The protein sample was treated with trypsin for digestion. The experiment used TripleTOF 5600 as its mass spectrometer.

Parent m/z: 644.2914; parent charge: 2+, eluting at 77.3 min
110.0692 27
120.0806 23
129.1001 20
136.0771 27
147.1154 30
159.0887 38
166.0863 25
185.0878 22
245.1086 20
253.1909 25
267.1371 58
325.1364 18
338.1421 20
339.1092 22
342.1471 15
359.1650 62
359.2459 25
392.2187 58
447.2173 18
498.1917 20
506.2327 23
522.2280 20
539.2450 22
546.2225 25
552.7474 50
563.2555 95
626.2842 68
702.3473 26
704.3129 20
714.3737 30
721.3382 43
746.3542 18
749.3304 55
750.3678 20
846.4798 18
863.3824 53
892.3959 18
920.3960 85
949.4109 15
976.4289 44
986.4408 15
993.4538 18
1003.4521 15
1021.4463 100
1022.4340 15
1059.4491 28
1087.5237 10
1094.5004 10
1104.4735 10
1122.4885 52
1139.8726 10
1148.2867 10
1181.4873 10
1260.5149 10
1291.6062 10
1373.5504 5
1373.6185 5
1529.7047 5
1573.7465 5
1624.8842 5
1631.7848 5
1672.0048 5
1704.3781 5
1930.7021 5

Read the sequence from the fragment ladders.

A neutral mass of 1286.568 Da follows from the precursor at m/z 644.2914 with charge 2+.

y ions in order from the C-terminus, measured from water plus a proton (19.018):
y1 166.0863: +147.0685 = F
y2 267.1371: +101.0508 = T
y? 539.2450: +272.1079 = an open gap
The whole peptide (MH+) lies 748.33 above the last y ion, matching an open gap

b series (read from the N-terminus; start 1.007, a proton):
b? 359.1650: +358.1577 = an open gap
b? 506.2327: +147.0677 = F
b? 563.2555: +57.0228 = G
b? 749.3304: +186.0749 = W
b? 863.3824: +114.0520 = N
b? 920.3960: +57.0136 = G
b? 1021.4463: +101.0503 = T
b? 1122.4885: +101.0422 = T
Step from the final b ion to the whole peptide (MH+ - H2O): 147.08 = F

That gives <gap 358.1577>FGWNGTTF; these steps do not settle the rest.

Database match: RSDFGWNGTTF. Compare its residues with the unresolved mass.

358.1577 Da is RSD, whose residues add up to 358.160.
Calculated mass 1286.568 Da; observed 1286.568 Da.

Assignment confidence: 99%
Fragment assignments:
m/z 1021.4463: b9
m/z 563.2555: b5
m/z 920.3960: b8
m/z 359.1650: b3
m/z 267.1371: y2
m/z 749.3304: b6
m/z 863.3824: b7
m/z 1122.4885: b10
m/z 552.7474: b10-18^2
m/z 721.3382: a6
m/z 166.0863: y1
m/z 546.2225: b5-17
m/z 120.0806: immonium F
m/z 506.2327: b4
m/z 539.2450: y5
m/z 522.2280: y5-17
m/z 993.4538: a9
m/z 342.1471: b3-17
m/z 1003.4521: b9-18
m/z 1104.4735: b10-18
m/z 1094.5004: a10